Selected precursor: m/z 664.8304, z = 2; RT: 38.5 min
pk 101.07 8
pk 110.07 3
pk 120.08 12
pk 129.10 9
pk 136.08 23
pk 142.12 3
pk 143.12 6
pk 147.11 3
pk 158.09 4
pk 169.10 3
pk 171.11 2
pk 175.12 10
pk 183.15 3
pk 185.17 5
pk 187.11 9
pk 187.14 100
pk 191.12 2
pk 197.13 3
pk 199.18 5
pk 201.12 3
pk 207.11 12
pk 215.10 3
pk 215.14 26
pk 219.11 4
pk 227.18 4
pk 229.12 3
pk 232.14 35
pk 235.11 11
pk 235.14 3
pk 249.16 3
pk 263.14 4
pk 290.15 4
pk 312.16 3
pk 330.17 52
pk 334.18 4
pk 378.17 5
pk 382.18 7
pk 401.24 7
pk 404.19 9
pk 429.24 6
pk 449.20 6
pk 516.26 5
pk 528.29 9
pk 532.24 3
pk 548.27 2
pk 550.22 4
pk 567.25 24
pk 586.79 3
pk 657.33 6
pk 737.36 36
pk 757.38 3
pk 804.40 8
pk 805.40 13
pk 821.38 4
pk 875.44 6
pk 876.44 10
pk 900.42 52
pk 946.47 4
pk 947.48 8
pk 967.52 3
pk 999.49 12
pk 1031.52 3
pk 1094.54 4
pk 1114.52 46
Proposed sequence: TIDVYAVYGDGR 99%
Monoisotopic mass: 1327.6408 Da | Bond coverage: 8 of 11 | Observed mass: 1327.646 Da | Order taken from the database: T1-I2, A6-V7, G9-D10
Fragment assignments: [(175.12, "y1"), (232.14, "y2"), (404.19, "y4"), (567.25, "y5"), (737.36, "y7"), (900.42, "y8"), (999.49, "y9"), (1114.52, "y10"), (215.14, "b2"), (330.17, "b3"), (429.24, "b4"), (158.09, "y1-NH3"), (550.22, "y5-NH3"), (197.13, "b2-H2O"), (312.16, "b3-H2O"), (187.14, "a2"), (401.24, "a4"), (143.12, "int(AV-CO)"), (171.11, "int(AV)"), (187.11, "int(DV-CO)"), (201.12, "int(ID-CO)"), (207.11, "int(YA-CO)"), (215.10, "int(DV)"), (229.12, "int(ID)"), (235.11, "int(YA)"), (235.14, "int(VY-CO)"), (263.14, "int(VY)"), (334.18, "int(VYA)"), (378.17, "int(DVY)"), (449.20, "int(DVYA)"), (136.08, "immonium Y")]

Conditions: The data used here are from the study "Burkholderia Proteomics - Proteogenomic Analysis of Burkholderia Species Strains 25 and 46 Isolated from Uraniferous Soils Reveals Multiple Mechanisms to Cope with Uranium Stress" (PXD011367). The sample comes from Burkholderia sp. H5.7(2011). Sample details: strain: SRS-46; genome: SAMN08567954; material: cells; treatment: untreated (no uranium); dose: 0 µM uranium; time: 1 day; medium: 4 M medium with 0.04% yeast extract. The peptides come from proteins digested with trypsin. Instrument used: Q Exactive.